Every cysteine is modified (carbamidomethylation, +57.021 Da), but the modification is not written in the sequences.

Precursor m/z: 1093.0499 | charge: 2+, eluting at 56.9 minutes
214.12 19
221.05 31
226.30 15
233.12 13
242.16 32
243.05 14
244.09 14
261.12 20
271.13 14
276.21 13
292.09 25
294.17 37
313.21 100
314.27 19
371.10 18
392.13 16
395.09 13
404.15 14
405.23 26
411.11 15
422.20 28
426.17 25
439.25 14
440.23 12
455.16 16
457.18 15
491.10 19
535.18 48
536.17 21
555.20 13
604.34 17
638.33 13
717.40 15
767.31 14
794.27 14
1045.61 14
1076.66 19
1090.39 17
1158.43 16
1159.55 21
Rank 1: AIQLETEIENSYCVLQFK
Estimated confidence: 0.90
Could also be: none
Modified residues: only the fixed ones
Precursor error: +3.6 ppm
Explained intensity: 45%
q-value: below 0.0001
Organism: Bacillus subtilis
Neutral mass: 2184.085 Da
Order taken from the database: A1-Q3, T6-E9, N10-Y12, C13-V14, F17-K18
Peak annotations: 276.21 = y2-H2O; 294.17 = y2; 313.21 = b3; 404.15 = y3-H2O; 405.23 = y3-NH3; 422.20 = y3; 426.17 = b4; 535.18 = y4; 536.17 = y4 M+1; 555.20 = b5; 638.33 = b6-H2O; 767.31 = b7-H2O; 794.27 = y6; 1158.43 = y9

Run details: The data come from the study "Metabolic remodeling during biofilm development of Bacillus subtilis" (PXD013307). The analysed material came from Bacillus subtilis subsp. subtilis NCIB 3610 = ATCC 6051 = DSM 10. Recorded for this sample: strain: NCIB 3610; material: pellicle biofilm cells; time: 28 h. Protease: trypsin. Fragmentation was done with HCD. Fragments were measured at unit resolution, so match them within 0.5 m/z.